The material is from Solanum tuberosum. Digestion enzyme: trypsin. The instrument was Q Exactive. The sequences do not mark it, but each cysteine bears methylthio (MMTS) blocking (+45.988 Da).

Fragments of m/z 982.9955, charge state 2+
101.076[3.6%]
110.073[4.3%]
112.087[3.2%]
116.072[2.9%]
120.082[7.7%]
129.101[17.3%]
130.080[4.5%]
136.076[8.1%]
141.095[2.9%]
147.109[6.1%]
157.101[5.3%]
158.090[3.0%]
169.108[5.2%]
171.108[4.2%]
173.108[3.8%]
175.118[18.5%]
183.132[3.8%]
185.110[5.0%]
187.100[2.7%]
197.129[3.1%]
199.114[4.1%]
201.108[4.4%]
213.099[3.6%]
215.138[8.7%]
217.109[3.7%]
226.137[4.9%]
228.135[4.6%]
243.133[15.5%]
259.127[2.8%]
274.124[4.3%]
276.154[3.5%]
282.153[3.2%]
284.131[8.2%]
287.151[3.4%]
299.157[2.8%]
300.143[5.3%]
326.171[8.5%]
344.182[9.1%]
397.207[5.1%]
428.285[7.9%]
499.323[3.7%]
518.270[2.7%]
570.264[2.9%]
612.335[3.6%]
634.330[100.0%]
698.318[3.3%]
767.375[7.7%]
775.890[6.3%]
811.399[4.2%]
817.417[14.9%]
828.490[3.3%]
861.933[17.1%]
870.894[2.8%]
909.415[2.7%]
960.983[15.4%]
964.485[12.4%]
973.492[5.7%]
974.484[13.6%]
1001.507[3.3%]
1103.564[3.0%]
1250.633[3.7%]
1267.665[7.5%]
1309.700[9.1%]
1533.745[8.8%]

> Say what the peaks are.
112.087 is immonium R-NH3 | 120.082 is immonium F | 175.118 is y1 | 215.138 is a2 | 243.133 is b2 | 326.171 is b3-H2O | 344.182 is b3 | 397.207 is b4-H2O | 518.270 is y4 | 634.330 is y10^2 | 767.375 is y13-NH3^2 | 775.890 is y13^2 | 817.417 is y7 | 861.933 is y15^2 | 964.485 is y8 | 974.484 is parent-NH3^2 | 1001.507 is b9 | 1103.564 is y9-NH3 | 1250.633 is y10-NH3 | 1267.665 is y10 | 1533.745 is y13-NH3

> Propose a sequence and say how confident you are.
LETAPADFRFPTTNQTR
Confidence in the match: confident

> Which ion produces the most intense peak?
That's y10^2 at m/z 634.330, in other words the last 10 residues (FRFPTTNQTR), charge 2+.

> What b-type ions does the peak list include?
b2, b3 and b9.